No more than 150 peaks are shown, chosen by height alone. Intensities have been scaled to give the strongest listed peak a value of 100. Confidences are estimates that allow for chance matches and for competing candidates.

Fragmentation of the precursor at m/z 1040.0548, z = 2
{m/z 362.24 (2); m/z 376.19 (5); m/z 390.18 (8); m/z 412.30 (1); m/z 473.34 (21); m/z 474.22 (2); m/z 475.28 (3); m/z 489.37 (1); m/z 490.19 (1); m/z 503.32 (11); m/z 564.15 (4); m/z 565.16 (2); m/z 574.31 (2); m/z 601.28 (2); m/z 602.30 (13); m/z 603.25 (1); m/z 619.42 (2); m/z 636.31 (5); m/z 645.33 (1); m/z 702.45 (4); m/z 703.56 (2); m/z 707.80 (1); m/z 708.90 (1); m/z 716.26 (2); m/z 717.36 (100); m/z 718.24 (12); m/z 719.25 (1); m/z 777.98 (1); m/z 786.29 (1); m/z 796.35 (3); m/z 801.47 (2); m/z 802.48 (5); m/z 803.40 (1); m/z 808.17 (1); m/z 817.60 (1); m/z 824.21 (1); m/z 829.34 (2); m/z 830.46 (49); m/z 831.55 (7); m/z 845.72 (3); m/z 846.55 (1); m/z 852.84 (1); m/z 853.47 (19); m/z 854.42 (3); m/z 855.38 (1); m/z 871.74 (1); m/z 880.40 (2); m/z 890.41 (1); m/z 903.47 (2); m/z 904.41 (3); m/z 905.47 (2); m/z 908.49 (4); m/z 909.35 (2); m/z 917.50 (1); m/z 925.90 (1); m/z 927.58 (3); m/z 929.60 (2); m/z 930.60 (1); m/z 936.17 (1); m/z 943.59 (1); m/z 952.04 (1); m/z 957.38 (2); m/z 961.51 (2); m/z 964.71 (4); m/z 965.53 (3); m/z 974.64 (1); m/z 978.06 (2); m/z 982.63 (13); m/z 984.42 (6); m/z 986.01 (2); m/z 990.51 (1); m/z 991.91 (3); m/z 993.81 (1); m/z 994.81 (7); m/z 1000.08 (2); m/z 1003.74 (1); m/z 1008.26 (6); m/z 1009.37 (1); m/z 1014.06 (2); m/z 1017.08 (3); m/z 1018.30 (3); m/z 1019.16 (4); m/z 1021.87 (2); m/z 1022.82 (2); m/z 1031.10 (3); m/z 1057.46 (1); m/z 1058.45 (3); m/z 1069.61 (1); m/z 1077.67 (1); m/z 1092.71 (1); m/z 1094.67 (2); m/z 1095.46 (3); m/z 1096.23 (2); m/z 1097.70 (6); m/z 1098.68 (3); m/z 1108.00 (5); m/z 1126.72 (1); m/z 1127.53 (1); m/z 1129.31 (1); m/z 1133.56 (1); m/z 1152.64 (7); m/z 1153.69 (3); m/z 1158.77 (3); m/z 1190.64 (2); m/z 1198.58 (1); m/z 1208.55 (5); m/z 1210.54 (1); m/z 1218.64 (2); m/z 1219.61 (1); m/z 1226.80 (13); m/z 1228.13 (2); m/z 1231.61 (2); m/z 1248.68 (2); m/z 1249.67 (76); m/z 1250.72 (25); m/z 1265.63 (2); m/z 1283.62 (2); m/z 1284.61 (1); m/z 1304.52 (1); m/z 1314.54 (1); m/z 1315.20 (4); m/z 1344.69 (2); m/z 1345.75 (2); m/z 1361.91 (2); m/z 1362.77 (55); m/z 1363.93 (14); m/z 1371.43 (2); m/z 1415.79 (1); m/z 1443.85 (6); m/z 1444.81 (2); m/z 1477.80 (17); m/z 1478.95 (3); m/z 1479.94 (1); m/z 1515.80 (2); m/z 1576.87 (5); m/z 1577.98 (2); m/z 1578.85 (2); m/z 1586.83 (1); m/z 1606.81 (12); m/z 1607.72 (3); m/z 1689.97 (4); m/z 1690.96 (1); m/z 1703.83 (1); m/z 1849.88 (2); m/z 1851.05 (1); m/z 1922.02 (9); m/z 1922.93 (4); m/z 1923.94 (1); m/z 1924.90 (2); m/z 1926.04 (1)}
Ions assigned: 376.19 -> y1 +K(tmt) | 473.34 -> y2 +P | 636.31 -> y3 +Y | 796.35 -> y4 +C(cam) | 853.47 -> y5 +G | 982.63 -> y6 +E | 1152.64 -> y8 +GL | 1249.67 -> y9 +P | 1362.77 -> y10 +L | 1477.80 -> y11 +D | 1576.87 -> y12 +V | 1689.97 -> y13 +L | 845.72 -> y13++ | 390.18 -> b1 +(tmt)-C(cam) | 503.32 -> b2 +L | 602.30 -> b3 +V | 717.36 -> b4 +D | 830.46 -> b5 +L | 927.58 -> b6 +P | 984.42 -> b7 +G | 1097.70 -> b8 +L | 1226.80 -> b9 +E | 1283.62 -> b10 +G | 1443.85 -> b11 +C(cam) | 1606.81 -> b12 +Y | 619.42 -> y3-NH3 | 362.24 -> a1 | 475.28 -> a2 | 574.31 -> a3 | 802.48 -> a5 | 1578.85 -> a12 | 1031.10 -> p-H2O++ | 474.22 -> y2 M+1 | 603.25 -> b3 M+1 | 718.24 -> b4 M+1 | 831.55 -> b5 M+1 | 854.42 -> y5 M+1 | 1098.68 -> b8 M+1 | 1153.69 -> y8 M+1 | 1250.72 -> y9 M+1 | 1284.61 -> b10 M+1 | 1363.93 -> y10 M+1 | 1444.81 -> b11 M+1 | 1478.95 -> y11 M+1 | 1577.98 -> y12 M+1 | 1607.72 -> b12 M+1 | 1690.96 -> y13 M+1
Leading candidate: (tmt)-C(cam)LVDLPGLEGC(cam)YPK(tmt)
Confidence: 0.99
Modifications: a TMT 6/10/11-plex tag on the N-terminus, carbamidomethylation on C1, carbamidomethylation on C11 and a TMT 6/10/11-plex tag on K14 | Chemical formula: C87[13C]8H153N19[15N]2O26S2 | Precursor mass error: +0.2 ppm | Matched intensity: 74% | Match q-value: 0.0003 | Source protein: Mucin-5B (MUC5B, Q9HC84) | Position in protein: 1186-1199 | Measured neutral mass: 2078.095 Da | Termini: one end was not made by the enzyme

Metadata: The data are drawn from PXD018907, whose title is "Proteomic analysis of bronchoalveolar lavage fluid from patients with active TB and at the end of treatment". The sample was taken from Homo sapiens. Exploratory study of the host proteome in bronchoalveolar lavage fluid supernatant from tuberculosis patients, comparing active pretreatment TB cases with clinically cured patients at the end of standard 6-month therapy (one of whom later relapsed). All ten patient samples were multiplexed in a single TMT 10-plex set and fractionated into 10 fractions before LC-MS. Digestion enzyme: trypsin. Peptides were fragmented with CID and the spectra were recorded on Orbitrap Fusion Lumos. The fragment scans are low resolution (about ±0.5 m/z).